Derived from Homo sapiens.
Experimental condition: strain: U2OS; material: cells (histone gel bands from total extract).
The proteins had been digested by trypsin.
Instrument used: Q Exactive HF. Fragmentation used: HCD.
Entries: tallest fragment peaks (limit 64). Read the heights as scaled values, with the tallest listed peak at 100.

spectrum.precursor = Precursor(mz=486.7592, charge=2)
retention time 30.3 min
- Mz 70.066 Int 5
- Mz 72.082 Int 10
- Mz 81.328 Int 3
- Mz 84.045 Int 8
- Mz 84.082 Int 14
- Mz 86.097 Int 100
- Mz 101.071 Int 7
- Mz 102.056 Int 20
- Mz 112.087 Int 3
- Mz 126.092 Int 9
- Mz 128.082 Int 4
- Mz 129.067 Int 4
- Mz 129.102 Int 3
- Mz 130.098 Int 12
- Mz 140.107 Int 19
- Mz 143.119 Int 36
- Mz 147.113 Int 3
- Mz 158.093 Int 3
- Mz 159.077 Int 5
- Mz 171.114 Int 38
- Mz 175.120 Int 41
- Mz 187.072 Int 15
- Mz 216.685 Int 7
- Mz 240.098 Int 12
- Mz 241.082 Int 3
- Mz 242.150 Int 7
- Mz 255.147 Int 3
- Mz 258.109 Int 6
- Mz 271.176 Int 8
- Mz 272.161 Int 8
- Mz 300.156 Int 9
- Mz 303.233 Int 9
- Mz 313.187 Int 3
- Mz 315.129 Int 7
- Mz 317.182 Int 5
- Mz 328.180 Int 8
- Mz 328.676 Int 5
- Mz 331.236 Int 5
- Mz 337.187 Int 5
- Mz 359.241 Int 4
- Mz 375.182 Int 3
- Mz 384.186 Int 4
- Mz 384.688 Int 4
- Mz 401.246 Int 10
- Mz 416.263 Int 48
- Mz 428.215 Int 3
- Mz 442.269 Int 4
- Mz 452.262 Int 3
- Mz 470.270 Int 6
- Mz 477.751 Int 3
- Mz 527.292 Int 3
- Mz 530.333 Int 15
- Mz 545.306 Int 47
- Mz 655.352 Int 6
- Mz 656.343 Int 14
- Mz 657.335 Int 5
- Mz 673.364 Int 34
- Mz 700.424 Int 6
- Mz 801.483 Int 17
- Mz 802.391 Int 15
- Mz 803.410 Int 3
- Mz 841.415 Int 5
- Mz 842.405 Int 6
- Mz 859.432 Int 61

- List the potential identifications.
  1) LGEQEGK[Propionyl]R - 90%

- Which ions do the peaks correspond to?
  [(175.120, "y(1) +R"), (359.241, "y(2) +K[Propionyl]"), (416.263, "y(3) +G"), (545.306, "y(4) +E"), (673.364, "y(5) +Q"), (337.187, "y(5)^2+"), (859.432, "y(7) +GE"), (171.114, "b(2) +LG"), (300.156, "b(3) +E"), (428.215, "b(4) +Q"), (158.093, "y(1)-NH3"), (527.292, "y(4)-H2O"), (655.352, "y(5)-H2O"), (656.343, "y(5)-NH3"), (328.180, "y(5)-H2O^2+"), (328.676, "y(5)-NH3^2+"), (841.415, "y(7)-H2O"), (842.405, "y(7)-NH3"), (143.119, "a(2)"), (272.161, "a(3)"), (477.751, "parent-H2O^2+"), (159.077, "internal GE-CO"), (187.072, "internal GE"), (240.098, "internal EQ-H2O"), (242.150, "internal GK[Propionyl]"), (258.109, "internal EQ"), (315.129, "internal GEQ"), (84.045, "immonium E-H2O"), (86.097, "immonium L/I"), (101.071, "immonium Q"), (102.056, "immonium E"), (112.087, "immonium R-NH3")]

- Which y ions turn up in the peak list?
  y1, y2, y3, y4, y5 and y7.